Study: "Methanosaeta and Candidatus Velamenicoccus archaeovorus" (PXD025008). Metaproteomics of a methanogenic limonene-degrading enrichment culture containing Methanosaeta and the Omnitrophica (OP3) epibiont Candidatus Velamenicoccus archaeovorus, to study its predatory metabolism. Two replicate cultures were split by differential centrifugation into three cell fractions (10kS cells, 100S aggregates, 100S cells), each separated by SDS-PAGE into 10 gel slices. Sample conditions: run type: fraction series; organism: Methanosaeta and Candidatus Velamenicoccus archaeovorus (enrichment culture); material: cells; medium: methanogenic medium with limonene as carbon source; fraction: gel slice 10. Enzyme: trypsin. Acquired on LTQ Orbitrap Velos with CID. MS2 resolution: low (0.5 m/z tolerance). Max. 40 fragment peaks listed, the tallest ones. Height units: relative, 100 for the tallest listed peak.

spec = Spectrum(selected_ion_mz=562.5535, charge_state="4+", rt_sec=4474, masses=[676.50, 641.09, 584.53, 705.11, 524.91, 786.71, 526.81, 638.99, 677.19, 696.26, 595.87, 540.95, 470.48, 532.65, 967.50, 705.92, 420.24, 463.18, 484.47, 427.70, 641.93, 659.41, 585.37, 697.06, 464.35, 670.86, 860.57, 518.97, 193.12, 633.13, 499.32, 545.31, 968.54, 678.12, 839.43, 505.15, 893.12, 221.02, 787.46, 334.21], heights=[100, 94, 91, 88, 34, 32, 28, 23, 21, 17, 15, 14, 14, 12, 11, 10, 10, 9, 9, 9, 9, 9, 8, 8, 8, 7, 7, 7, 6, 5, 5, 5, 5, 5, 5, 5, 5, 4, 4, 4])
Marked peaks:
mz,ion
860.57,y7
499.32,y8^2+
584.53,y10^2+
641.09,y11^2+
427.70,y11^3+
705.11,y12^2+
470.48,y12^3+
786.71,y13^2+
524.91,y13^3+
893.12,y15^2+
595.87,y15^3+
638.99,y16^3+
221.02,b2
334.21,b3
463.18,b4
839.43,b7
420.24,b7^2+
967.50,b8
484.47,b8^2+
540.95,b9^2+
659.41,b6-NH3
193.12,a2
676.50,b6 or y17^3+
968.54,b8 13C
Shortlist:
1. GYLENVYQIGLHPLTNFLR (99%)
Formula: C105H159N27O28 | Bonds covered: 9 of 18 | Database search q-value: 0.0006 | Measured neutral mass: 2246.185 Da | Residues whose order the peaks leave open: G1-Y2, N5-V6, G10-L11, P13-R19